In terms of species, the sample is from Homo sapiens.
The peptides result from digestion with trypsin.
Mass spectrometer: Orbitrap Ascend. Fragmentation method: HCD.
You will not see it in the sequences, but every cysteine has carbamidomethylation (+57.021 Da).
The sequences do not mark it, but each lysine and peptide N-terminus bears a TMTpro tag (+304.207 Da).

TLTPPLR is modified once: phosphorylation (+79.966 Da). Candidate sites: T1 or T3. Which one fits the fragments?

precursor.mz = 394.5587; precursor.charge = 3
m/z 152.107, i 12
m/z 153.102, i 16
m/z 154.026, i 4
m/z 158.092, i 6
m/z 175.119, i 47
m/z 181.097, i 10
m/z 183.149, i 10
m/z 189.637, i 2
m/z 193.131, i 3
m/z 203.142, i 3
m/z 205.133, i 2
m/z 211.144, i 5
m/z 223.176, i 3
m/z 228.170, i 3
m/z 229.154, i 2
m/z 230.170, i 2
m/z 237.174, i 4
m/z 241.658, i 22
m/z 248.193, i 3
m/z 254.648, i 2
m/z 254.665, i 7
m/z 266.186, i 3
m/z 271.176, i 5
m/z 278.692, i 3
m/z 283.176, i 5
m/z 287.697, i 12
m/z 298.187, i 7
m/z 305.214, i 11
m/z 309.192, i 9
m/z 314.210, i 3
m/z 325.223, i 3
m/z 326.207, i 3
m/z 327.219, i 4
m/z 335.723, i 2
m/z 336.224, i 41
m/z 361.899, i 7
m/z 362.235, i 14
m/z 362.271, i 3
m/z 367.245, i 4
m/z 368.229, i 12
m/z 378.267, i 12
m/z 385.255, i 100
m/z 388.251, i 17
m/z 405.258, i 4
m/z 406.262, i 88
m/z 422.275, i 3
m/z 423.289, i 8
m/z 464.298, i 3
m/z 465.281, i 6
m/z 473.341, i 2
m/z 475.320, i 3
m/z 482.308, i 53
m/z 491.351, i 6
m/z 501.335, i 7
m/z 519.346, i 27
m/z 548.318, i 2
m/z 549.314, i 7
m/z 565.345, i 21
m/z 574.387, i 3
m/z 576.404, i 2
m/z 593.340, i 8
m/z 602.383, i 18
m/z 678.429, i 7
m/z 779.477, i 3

Result: site T3, TLT(+79.97)PPLR. There is a fit between b1 at 406.262 and b2 at 519.346 and T3, and none between b1 at 406.262 and b2 at 519.346 and T1.

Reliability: very strong
Explained peaks:
* 175.119 = y1
* 385.255 = y3
* 193.131 = y3(2+)
* 482.308 = y4
* 241.658 = y4(2+)
* 406.262 = b1
* 519.346 = b2
* 158.092 = y1-NH3
* 271.176 = y2-NH3
* 367.245 = y3-H2O
* 368.229 = y3-NH3
* 464.298 = y4-H2O
* 465.281 = y4-NH3
* 565.345 = y5-H3PO4
* 283.176 = y5-H3PO4(2+)
* 678.429 = y6-H3PO4
* 501.335 = b2-H2O
* 602.383 = b3-H3PO4
* 378.267 = a1
* 491.351 = a2
* 361.899 = p-H3PO4(3+)
* 183.149 = internal PL-CO
* 211.144 = internal PL
* 305.214 = cleaved tag